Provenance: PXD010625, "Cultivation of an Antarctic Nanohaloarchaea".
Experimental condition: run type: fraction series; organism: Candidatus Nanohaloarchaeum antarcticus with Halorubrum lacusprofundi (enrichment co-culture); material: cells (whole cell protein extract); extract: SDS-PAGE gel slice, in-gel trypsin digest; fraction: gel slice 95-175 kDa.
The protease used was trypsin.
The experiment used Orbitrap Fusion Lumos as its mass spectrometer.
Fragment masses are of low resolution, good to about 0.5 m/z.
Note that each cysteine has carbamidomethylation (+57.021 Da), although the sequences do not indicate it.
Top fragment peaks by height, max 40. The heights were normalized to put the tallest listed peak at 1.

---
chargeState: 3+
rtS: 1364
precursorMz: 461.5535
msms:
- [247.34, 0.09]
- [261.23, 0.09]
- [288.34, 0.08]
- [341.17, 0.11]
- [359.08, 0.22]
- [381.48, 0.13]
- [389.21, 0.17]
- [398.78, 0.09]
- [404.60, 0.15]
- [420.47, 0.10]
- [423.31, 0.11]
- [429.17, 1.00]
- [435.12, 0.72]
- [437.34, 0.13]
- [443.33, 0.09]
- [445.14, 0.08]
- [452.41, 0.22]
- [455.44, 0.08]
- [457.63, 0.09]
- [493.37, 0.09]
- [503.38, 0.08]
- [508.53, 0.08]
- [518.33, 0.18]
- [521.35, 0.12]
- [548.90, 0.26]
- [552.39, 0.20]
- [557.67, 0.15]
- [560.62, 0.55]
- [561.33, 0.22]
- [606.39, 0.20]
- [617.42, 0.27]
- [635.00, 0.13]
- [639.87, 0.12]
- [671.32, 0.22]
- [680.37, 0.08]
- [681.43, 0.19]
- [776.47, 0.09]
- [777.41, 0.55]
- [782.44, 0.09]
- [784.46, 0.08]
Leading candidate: NGPEAHPGAN(+0.98)YVR
Match confidence: very strong, 98%
Other candidates: none
Modifications: deamidation on N10
Elemental formula: C59H87N19O20
Monoisotopic mass: 1381.6375 Da
Matched intensity: 20%
Bonds covered: 6 of 12
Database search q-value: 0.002
Order not shown by the fragments: G2-E4, A5-H6, G8-A9, Y11-R13
Interpreted peaks: y7++ = 389.21, y3 = 437.34, y9++ = 493.37, y4 = 552.39, b6 or y11++ = 606.39, y12++ = 635.00, y6 = 680.37, y7 = 777.41